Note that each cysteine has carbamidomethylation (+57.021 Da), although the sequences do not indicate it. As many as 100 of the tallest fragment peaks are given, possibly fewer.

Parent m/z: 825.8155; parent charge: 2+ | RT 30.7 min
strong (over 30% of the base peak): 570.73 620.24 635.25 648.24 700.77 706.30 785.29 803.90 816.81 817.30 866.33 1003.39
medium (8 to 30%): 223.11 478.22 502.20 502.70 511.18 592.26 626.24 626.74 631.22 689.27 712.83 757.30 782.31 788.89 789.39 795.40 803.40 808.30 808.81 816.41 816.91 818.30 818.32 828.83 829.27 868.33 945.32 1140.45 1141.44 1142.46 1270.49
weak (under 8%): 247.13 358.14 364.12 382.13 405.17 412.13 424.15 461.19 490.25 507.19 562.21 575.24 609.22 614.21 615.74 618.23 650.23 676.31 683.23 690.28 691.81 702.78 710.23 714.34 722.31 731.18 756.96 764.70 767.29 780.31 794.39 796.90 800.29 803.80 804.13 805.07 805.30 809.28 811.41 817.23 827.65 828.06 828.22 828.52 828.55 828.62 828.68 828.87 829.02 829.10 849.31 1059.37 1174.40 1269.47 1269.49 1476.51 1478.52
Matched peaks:
478.22 → y4
592.26 → y5
706.30 → y6
866.33 → y7
1003.39 → y8
502.20 → y8(2+)
1140.45 → y9
570.73 → y9(2+)
1269.49 → y10
635.25 → y10(2+)
700.77 → y11(2+)
511.18 → b4
648.24 → b5
785.29 → b6
945.32 → b7
1059.37 → b8
1476.51 → b12
461.19 → y4-NH3
575.24 → y5-NH3
689.27 → y6-NH3
849.31 → y7-NH3
562.21 → y9-NH3(2+)
626.24 → y10-H2O(2+)
626.74 → y10-NH3(2+)
767.29 → b6-H2O
223.11 → a2
620.24 → a5
757.30 → a6
816.81 → precursor-H2O(2+)
817.30 → precursor-NH3(2+)
412.13 → internal HCN
424.15 → internal YME
502.70 → y8(2+) iso1
Putative peptide: SYMEHHCNNSTDR
Probability correct: 0.99
Modified residues: only the fixed ones
Formula: C64H95N23O25S2
Precursor error: -8.9 ppm
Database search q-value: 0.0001

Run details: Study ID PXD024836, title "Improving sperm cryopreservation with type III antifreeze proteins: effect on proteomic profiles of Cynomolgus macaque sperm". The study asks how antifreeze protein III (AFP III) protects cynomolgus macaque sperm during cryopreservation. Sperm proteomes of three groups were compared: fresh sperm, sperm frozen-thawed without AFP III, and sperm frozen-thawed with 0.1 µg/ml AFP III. Recorded for this sample: organism: Macaca fascicularis; material: sperm. Cleaved with trypsin. Instrument = timsTOF Pro.